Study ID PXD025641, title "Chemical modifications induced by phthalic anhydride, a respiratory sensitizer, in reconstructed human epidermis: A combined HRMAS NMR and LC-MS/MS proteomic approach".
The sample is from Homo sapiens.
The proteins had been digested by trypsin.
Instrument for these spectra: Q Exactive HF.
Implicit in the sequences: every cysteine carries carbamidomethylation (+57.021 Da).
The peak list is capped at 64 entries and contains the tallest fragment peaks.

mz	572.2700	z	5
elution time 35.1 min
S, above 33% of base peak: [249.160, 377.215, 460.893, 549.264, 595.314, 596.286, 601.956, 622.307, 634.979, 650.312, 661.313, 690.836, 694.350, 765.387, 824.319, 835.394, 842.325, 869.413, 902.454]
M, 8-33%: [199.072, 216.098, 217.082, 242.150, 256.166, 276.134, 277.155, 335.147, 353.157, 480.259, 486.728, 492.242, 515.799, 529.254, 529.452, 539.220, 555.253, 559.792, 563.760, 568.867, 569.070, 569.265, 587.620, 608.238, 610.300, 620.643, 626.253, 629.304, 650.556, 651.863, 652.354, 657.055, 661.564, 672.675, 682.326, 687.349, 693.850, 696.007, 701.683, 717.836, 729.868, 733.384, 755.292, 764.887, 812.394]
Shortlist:
  SQHGESESIVHER[Deamidated]HGTIHGQTGDTTR, probability 85%
Modifications: citrullination on R13; Molecular formula: C115H181N41O45; Calculated mass: 2856.3135 Da; Cleavages seen: 16 of 25; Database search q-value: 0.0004; Protein's organism: Homo sapiens; Precursor neutral mass: 2856.314 Da
Matched peaks: b2-NH3 at 199.07; b2 at 216.10; int(ES) at 217.08; b3-H2O at 335.15; b3 at 353.16; y3 at 377.22; y13^3+ at 460.89; y9^2+ at 486.73; y4 at 492.24; y24^5+ at 529.25; y24^5+ 13C at 529.45; b5 at 539.22; y5 at 549.26; precursor-NH3^5+ at 568.87; precursor-NH3^5+ 13C at 569.07; precursor-NH3^5+ 13C2 at 569.27; y16^3+ at 601.96; b6-H2O at 608.24; y12^2+ at 622.31; b6 at 626.25; b17^3+ at 629.30; y17^3+ at 634.98; y6 at 650.31; y18^3+ at 672.68; y13-NH3^2+ at 682.33; y13^2+ at 690.84; y19^3+ at 701.68; b7 at 755.29; b8-H2O at 824.32; y8 at 835.39; b8 at 842.33